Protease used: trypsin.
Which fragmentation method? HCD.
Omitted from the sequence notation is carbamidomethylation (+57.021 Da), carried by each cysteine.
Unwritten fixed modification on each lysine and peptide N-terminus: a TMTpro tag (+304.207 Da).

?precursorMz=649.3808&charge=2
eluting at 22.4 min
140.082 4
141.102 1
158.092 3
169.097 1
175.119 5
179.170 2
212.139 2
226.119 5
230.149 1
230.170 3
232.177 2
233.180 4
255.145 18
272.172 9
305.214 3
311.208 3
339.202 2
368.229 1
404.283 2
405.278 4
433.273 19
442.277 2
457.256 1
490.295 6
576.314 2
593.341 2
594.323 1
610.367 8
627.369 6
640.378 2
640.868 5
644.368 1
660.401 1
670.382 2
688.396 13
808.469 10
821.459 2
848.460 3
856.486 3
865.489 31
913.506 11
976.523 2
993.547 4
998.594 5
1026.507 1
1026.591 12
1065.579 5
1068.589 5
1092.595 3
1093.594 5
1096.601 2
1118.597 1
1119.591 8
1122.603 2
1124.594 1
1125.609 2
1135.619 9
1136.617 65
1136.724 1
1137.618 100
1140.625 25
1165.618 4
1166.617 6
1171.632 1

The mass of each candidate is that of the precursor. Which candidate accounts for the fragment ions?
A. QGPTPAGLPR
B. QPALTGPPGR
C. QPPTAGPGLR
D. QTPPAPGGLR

The answer is A, QGPTPAGLPR. Matched b and y ion counts: 12 for A, 3 for B, 6 for C and 3 for D.

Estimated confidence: confident, 99%
Explained peaks:
y1-NH3 158.092
y1 175.119
int(PAG) 226.119
y2-NH3 255.145
y2 272.172
cleaved tag 305.214
int(PAGL) 339.202
y3-NH3 368.229
a1 405.278
b1 433.273
y4 442.277
b2 490.295
y6-NH3 593.341
y6 610.367
parent-H2O^2+ 640.378
parent-NH3^2+ 640.868
a4 660.401
b4-H2O 670.382
b4 688.396
y8 808.469
y9-NH3 848.460
b6 856.486
y9 865.489
b7 913.506
a8 998.594
b8 1026.591